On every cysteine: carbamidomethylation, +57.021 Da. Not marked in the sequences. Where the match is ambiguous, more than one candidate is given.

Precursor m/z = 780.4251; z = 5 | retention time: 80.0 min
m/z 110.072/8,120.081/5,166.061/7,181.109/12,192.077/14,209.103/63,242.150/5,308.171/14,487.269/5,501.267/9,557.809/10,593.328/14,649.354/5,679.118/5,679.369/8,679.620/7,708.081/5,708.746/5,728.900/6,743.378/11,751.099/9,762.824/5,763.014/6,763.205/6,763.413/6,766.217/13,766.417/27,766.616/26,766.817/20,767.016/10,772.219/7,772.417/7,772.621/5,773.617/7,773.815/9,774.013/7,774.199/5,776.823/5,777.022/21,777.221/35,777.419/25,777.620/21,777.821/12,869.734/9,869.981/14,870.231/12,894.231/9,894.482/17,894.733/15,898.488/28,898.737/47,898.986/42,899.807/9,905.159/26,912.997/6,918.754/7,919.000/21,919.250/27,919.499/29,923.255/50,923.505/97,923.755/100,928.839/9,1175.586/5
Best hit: AHVDALRTHLAPYSDELRQRLAARLEALKENGGAR (prob. 90%)
Molecular formula: C167H277N57O51 | From protein: Apolipoprotein A-I (APOA1, P02647) | Taxon: Homo sapiens | Measured neutral mass: 3897.089 Da
Annotation:
| m/z | ion |
|---|---|
| 708.081 | y19^3+ |
| 751.099 | y20^3+ |
| 905.159 | y24^3+ |
| 928.839 | y25^3+ |
| 766.217 | y34^5+ |
| 209.103 | b2 |
| 308.171 | b3 |
| 763.413 | b7 |
| 501.267 | b9^2+ |
| 557.809 | b10^2+ |
| 593.328 | b11^2+ |
| 181.109 | a2 |
| 776.823 | precursor-H2O^5+ |
| 777.022 | precursor-NH3^5+ |
| 110.072 | immonium H |
| 766.417 | y34^5+ isotope |
| 766.616 | y34^5+ 2nd isotope |
| 766.817 | y34^5+ 3rd isotope |
| 777.221 | precursor-NH3^5+ isotope |
| 777.419 | precursor-NH3^5+ 2nd isotope |
| 777.620 | precursor-NH3^5+ 3rd isotope |

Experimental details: Source organism: Homo sapiens. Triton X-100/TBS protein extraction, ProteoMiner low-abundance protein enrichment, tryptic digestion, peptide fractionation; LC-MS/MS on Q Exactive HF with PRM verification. Sample details: material: liver tissue; method: LC-MS/MS, Q Exactive HF. Digestion of the proteins employed trypsin. Fragmentation used: HCD.